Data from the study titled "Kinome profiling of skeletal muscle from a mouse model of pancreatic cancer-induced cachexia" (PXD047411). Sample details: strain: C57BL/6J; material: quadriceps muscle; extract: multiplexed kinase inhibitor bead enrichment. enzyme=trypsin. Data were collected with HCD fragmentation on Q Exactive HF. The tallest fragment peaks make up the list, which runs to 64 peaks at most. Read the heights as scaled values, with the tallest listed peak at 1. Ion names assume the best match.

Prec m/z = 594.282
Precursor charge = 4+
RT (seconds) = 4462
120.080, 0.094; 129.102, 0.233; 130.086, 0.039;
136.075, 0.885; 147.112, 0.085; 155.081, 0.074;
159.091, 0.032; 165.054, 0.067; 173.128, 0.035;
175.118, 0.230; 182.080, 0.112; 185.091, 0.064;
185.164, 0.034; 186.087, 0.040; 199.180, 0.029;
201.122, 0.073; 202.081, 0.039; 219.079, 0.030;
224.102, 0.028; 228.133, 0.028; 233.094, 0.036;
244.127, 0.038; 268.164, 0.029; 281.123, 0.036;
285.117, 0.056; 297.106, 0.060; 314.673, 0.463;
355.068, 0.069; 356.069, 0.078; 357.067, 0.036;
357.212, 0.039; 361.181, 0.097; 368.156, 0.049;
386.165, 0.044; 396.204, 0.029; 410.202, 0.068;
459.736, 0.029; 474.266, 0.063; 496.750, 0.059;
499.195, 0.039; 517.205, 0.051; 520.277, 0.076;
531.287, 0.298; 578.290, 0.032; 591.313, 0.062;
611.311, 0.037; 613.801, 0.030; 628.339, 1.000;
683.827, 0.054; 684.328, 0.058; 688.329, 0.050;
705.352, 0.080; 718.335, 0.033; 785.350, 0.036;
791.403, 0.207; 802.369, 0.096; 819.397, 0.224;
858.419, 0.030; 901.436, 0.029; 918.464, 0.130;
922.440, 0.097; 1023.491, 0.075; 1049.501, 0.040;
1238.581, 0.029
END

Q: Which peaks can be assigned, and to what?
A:
175.118,y1 +R
361.181,y3 +AD
474.266,y4 +I
531.287,y5 +G
628.339,y6 +P
314.673,y6(2+)
791.403,y7 +Y
396.204,y7(2+)
922.440,y8 +M
1023.491,y9 +T
1238.581,y12 +GGT
244.127,b2 +KD
357.212,b3 +L
520.277,b4 +Y
591.313,b5 +A
705.352,b6 +N
819.397,b7 +N
410.202,b7(2+)
918.464,b8 +V
459.736,b8(2+)
1049.501,b9 +M
611.311,y6-17
688.329,b6-17
802.369,b7-17
901.436,b8-17
155.081,internal PG
186.087,internal AN
202.081,internal SGG
219.079,internal MS
233.094,internal TM
268.164,internal PGI
136.075,imm. Y

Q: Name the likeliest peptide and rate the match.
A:
  KDLYANNVMSGGTTMYPGIADR (confidence 99%)

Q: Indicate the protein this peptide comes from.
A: Actin, alpha skeletal muscle (Acta1, P68134), residues 293 to 314.

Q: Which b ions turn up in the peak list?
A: b2, b3, b4, b5, b6, b7, b8 and b9.